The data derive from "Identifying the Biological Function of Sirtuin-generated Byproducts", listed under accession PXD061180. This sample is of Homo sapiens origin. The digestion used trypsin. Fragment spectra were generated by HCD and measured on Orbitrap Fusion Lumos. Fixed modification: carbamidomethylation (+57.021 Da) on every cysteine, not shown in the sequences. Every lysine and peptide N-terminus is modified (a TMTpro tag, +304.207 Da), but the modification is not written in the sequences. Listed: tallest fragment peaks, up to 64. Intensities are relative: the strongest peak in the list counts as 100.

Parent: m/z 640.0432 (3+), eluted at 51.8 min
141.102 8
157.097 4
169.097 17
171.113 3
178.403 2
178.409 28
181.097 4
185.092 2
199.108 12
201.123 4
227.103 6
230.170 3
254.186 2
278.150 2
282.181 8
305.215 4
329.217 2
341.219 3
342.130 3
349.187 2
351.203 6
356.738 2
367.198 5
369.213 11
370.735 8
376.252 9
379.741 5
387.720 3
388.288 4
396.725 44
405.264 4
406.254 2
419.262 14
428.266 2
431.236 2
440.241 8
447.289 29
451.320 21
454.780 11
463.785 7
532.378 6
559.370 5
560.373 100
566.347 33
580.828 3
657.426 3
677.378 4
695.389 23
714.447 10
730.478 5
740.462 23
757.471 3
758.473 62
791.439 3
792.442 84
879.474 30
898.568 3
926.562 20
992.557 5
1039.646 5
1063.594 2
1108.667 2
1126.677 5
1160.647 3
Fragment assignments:
* 560.37 = b3
* 792.44 = y4
* 758.47 = b5
* 396.73 = y4++
* 566.35 = y2
* 879.47 = y5
* 447.29 = b2
* 740.46 = b5-H2O
* 695.39 = y3
* 451.32 = y1
* 926.56 = b7
* 169.10 = internal PA
* 199.11 = internal PT
* 369.21 = internal PALS
* 376.25 = b1
* 141.10 = internal PA-CO
* 282.18 = internal ALP
* 440.24 = y5++
* 227.10 = internal PE
* 532.38 = a3
* 1039.65 = b8
* 1126.68 = b9
* 367.20 = internal PTPA
* 730.48 = a5
* 992.56 = y6
* 305.22 = intact tag
* 181.10 = internal PT-H2O
* 201.12 = internal LS
* 677.38 = y3-H2O
* 157.10 = internal SP-CO
* 387.72 = y4-H2O++
* 898.57 = a7
* 657.43 = b4
* 342.13 = internal PED
* 171.11 = internal PT-CO
* 1160.65 = y8
* 580.83 = y8++
* 1108.67 = b9-H2O
* 1063.59 = y7
* 185.09 = internal SP
* 431.24 = y5-H2O++
Proposed sequence: AALPTPALSPEDK (prob. 0.99)
Error: +0.5 ppm | Cleavages seen: 12 of 12 | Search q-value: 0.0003 | Precursor neutral mass: 1917.108 Da | Order not shown by the fragments: none